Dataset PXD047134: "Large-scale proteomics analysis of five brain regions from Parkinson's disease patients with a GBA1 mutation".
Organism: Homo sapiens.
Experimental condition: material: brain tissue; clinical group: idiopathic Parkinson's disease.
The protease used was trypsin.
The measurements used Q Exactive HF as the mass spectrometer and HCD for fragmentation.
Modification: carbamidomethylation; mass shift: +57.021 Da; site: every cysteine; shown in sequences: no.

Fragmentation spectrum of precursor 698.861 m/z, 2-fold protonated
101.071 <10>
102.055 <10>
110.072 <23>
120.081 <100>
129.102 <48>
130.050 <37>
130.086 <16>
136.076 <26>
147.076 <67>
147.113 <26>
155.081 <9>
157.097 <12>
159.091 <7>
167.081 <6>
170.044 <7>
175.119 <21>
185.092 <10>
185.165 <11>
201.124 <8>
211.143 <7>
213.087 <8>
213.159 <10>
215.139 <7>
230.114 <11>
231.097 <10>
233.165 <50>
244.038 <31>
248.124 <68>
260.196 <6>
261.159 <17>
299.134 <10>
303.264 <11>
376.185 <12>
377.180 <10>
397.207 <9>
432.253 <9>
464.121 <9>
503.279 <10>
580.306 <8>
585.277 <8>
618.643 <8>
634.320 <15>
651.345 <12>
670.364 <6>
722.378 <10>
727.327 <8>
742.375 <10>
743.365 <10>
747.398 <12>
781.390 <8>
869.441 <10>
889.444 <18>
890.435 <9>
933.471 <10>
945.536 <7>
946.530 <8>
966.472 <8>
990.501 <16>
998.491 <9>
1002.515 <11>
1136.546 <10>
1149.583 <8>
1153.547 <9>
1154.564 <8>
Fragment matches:
147.076 y1
248.124 y2
1136.546 y10
261.159 b2
376.185 b3
889.444 b8
1002.515 b9
1149.583 b10
130.050 y1-17
230.114 y2-18
231.097 y2-17
377.180 y3-18
933.471 y8-17
742.375 b7-18
743.365 b7-17
233.165 a2
101.071 imm(Q)
102.055 imm(E)
120.081 imm(F)
Proposed sequence: LFDANKAELFTQ
Confidence: 99%
Modifications: none | Chemical formula: C64H97N15O20 | Calculated mass: 1395.7034 Da | Explained intensity: 47% | Cleavages seen: 6 of 11 | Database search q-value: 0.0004 | Protein: Spectrin beta chain, non-erythrocytic 1 (SPTBN1, Q01082) | Protein positions: 1376-1387 | Species: Homo sapiens | Order taken from the database: L1-F2, A4-E8